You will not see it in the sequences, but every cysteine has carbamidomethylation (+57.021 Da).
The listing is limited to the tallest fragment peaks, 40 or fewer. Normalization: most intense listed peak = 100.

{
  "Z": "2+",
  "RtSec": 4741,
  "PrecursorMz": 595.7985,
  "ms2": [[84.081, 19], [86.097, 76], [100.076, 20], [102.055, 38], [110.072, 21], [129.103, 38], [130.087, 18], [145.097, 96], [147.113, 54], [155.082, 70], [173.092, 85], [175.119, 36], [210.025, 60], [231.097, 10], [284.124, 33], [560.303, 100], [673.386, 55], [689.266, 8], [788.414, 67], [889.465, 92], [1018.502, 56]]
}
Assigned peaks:
84.08: imm(K-NH3)
86.10: imm(L/I)
102.06: imm(E)
129.10: y1-H2O
130.09: y1-NH3
145.10: a2
147.11: y1
155.08: b2-H2O
173.09: b2
231.10: internal TE
284.12: b3-H2O
560.30: y5
673.39: y6
788.41: y7
889.47: y8
1018.50: y9
Best match: ATETDIGNLEK
Chance of being right: 99%
Next best: none in contention
Formula: C49H83N13O21
Error: -0.2 ppm
Intensity explained: 86%
Cleavages seen: 6 of 10
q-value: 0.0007
Protein: Peptidase, M23/M37 family (PP_5057, Q88CX3)
Location: 59-69
Species: Pseudomonas putida
Stretches of unproven order: A1-T2, G7-E10

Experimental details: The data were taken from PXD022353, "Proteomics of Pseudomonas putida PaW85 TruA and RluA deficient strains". The specimen is from Pseudomonas putida KT2440. The sample: strain: PaW85 (KT2440 isogenic); material: whole cells; genotype: truA deletion; medium: M9 glucose + casamino acids; time: mid-log phase. Digest: trypsin. The instrument used was LTQ Orbitrap XL.